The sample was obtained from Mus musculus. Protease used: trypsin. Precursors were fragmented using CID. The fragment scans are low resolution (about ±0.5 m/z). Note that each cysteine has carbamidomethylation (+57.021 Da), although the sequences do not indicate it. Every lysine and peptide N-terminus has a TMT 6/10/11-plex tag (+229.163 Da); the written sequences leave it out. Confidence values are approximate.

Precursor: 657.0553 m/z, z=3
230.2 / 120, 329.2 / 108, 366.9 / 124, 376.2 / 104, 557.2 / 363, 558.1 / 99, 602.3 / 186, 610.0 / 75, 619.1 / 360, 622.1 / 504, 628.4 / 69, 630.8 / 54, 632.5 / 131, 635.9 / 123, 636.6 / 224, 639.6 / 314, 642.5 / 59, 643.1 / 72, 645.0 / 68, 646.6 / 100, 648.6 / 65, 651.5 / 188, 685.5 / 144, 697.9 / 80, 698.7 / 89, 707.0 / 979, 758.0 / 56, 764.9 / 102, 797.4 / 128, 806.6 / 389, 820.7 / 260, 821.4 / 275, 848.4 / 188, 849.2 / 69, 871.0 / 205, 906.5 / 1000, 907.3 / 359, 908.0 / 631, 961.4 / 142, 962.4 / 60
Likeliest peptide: VLDQYIFELSRK
Confidence: secure
Competing matches: nothing close
PTMs: only the fixed ones
Protein match: Vitamin D-binding protein (GC, Q3MHN5)
Species: Bos taurus
Neutral mass: 1968.144 Da
Residues the ladder does not order: Q4-Y5, F7-E8, L9-R11
Assigned peaks:
| m/z | ion |
|---|---|
| 329.2 | b1 |
| 366.9 | y4(2+) |
| 376.2 | y1 |
| 557.2 | b3 |
| 558.1 | b3 M+1 |
| 602.3 | y3-NH3 |
| 619.1 | b8(2+) or y3 |
| 697.9 | y9-H2O(2+) |
| 707.0 | y9(2+) |
| 764.9 | y10(2+) |
| 797.4 | b11(2+) |
| 821.4 | y11(2+) |
| 848.4 | b5 |
| 849.2 | b5 M+1 |
| 961.4 | b6 |
| 962.4 | b6 M+1 |